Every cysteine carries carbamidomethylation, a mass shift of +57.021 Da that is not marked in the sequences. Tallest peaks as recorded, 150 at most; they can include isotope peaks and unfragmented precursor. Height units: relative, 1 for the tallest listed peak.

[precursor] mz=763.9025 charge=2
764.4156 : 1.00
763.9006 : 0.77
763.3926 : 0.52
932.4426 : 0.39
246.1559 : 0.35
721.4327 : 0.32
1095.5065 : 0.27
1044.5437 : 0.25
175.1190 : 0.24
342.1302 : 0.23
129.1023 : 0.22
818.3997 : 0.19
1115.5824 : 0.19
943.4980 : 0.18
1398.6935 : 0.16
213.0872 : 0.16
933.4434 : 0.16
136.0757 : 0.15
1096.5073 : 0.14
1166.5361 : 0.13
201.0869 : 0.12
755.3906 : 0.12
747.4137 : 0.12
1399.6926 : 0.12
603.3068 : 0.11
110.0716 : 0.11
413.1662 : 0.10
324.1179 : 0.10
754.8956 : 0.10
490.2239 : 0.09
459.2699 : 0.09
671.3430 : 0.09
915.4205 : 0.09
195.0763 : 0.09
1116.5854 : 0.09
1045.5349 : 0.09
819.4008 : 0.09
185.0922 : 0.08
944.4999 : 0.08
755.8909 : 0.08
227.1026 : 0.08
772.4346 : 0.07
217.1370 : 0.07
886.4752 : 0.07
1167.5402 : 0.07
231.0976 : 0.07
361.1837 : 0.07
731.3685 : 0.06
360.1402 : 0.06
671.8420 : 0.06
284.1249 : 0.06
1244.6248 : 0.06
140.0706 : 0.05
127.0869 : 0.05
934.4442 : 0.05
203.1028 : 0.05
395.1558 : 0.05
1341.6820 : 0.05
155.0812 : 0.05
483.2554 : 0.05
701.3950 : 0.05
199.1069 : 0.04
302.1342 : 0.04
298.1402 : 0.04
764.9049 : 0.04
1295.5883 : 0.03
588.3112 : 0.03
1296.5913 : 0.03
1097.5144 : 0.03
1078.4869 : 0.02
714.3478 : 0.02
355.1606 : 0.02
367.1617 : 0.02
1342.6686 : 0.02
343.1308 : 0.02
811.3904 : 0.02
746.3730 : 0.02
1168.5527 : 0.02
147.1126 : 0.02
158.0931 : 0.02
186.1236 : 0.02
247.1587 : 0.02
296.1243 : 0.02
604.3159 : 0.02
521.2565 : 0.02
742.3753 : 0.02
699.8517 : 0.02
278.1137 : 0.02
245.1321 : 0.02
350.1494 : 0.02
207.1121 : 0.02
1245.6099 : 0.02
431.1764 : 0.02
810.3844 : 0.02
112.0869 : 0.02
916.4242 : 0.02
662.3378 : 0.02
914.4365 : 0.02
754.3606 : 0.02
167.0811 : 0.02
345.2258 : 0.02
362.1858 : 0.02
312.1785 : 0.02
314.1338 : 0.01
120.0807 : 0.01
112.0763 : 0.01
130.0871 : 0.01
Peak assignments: 175.1190 [y1], 345.2258 [y3], 459.2699 [y4], 588.3112 [y5], 701.3950 [y6], 772.4346 [y7], 886.4752 [y8], 943.4980 [y9], 1044.5437 [y10], 1115.5824 [y11], 1244.6248 [y12], 1341.6820 [y13], 671.3430 [y13(2+)], 1398.6935 [y14], 699.8517 [y14(2+)], 186.1236 [b2], 483.2554 [b5], 158.0931 [y1-NH3], 662.3378 [y13-H2O(2+)], 754.8956 [precursor-H2O(2+)], 755.3906 [precursor-NH3(2+)], 763.9006 [precursor(2+)], 284.1249 [int. GPE], 298.1402 [int. PEA], 302.1342 [int. EAT], 355.1606 [int. GPEA], 112.0869 [immonium R-NH3], 671.8420 [y13(2+) iso1], 755.8909 [precursor-NH3(2+) iso1], 944.4999 [y9 iso1], 1116.5854 [y11 iso1], 1399.6926 [y14 iso1]
Shortlist:
  KGPEATGNALENGLR [99%]
PTMs: none
Elemental formula: C63H107N21O23
Bonds covered: 13 of 14
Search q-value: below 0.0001
Protein: Ankyrin (DPMN_032705, A0A9D4RI74)
Protein's organism: Dreissena polymorpha
Precursor neutral mass: 1525.790 Da
Looks chimeric with: ETEAYNSQIEDAR, 2+, precursor 763.34. Ions: 231.0976 [b2], 246.1559 [y2], 360.1402 [b3], 361.1837 [y3], 431.1764 [b4], 490.2239 [y4], 603.3068 [y5], 731.3685 [y6], 818.3997 [y7], 932.4426 [y8], 1095.5065 [y9], 1295.5883 [y11]

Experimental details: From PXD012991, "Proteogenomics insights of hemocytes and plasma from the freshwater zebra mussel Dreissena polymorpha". The biological source of the sample is Dreissena polymorpha. Digested with trypsin. Acquisition instrument: Q Exactive.